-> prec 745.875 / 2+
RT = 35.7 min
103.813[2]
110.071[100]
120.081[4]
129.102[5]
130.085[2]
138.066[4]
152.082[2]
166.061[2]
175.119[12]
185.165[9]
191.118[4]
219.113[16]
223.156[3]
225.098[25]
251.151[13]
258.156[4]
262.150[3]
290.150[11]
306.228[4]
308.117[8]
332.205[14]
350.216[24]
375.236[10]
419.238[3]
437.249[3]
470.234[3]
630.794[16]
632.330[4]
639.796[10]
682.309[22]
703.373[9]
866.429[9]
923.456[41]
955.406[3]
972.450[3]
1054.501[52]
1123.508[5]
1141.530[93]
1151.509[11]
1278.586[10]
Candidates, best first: {"VLHSMGYAQELSR": "high"}
Modified residues: none
Explained intensity: 81%
Bond coverage: 10 of 12
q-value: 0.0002
Precursor neutral mass: 1489.735 Da
Residues whose order the peaks leave open: V1-L2, Q9-E10
Labelled peaks:
103.813[2] <?>
110.071[100] <Imm-H>
120.081[4] <?>
129.102[5] <?>
130.085[2] <?>
138.066[4] <?>
152.082[2] <?>
166.061[2] <?>
175.119[12] <y1>
185.165[9] <a2>
191.118[4] <?>
219.113[16] <?>
223.156[3] <int LH-CO>
225.098[25] <int HS>
251.151[13] <int LH>
258.156[4] <?>
262.150[3] <y2>
290.150[11] <?>
306.228[4] <?>
308.117[8] <?>
332.205[14] <b3-H2O>
350.216[24] <b3>
375.236[10] <y3>
419.238[3] <b4-H2O>
437.249[3] <b4>
470.234[3] <?>
630.794[16] <y11-H2O(2+)>
632.330[4] <y5>
639.796[10] <y11(2+)>
682.309[22] <?>
703.373[9] <y6>
866.429[9] <y7>
923.456[41] <y8>
955.406[3] <?>
972.450[3] <?>
1054.501[52] <y9>
1123.508[5] <y10-H2O>
1141.530[93] <y10>
1151.509[11] <?>
1278.586[10] <y11>

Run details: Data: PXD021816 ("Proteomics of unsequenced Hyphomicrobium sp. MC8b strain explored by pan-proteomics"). In terms of species, the sample is from Hyphomicrobium sp. MC8b. The sample: strain: MC8b; material: cells; medium: mineral minimal medium; time: exponential phase; genome: PRJEB40967. Proteins were cut into peptides with trypsin. Tandem mass spectra were obtained on Q Exactive HF.